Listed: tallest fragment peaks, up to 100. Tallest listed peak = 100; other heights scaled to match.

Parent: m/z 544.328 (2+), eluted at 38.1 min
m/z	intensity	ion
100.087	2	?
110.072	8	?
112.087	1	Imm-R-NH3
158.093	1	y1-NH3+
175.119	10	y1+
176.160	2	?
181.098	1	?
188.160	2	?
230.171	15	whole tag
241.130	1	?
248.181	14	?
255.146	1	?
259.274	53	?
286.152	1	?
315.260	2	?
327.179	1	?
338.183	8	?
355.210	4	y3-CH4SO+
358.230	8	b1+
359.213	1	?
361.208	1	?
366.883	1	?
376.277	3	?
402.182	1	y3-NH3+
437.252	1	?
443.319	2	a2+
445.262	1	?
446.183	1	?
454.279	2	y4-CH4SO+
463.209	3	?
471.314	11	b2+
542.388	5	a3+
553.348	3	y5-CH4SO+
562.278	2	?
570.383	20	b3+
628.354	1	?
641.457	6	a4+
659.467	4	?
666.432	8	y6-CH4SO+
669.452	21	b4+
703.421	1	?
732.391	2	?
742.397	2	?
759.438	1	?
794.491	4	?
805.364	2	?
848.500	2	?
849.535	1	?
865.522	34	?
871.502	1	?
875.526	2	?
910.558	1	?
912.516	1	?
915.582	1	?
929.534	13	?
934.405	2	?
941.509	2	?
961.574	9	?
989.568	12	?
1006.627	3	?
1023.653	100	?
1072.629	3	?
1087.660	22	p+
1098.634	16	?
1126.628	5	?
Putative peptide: (tmt)-QLVVPM(ox)R
Estimated probability: 95%
Modifications: a TMT 6/10/11-plex tag on the N-terminus and oxidation on M6 | Elemental formula: C45[13C]4H87N12[15N]O12S | Calculated mass: 1086.6422 Da | Cleavages seen: 5 of 6 | Observed mass: 1086.641 Da

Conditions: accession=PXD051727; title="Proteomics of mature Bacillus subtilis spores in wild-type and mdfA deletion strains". Species of origin: Bacillus subtilis PY79. Conditions of this sample: strain: PY79; material: mature spores; extract: high pH reversed-phase peptide fraction; fraction: 5. The proteins underwent trypsin digestion. MS instrument: Orbitrap Fusion.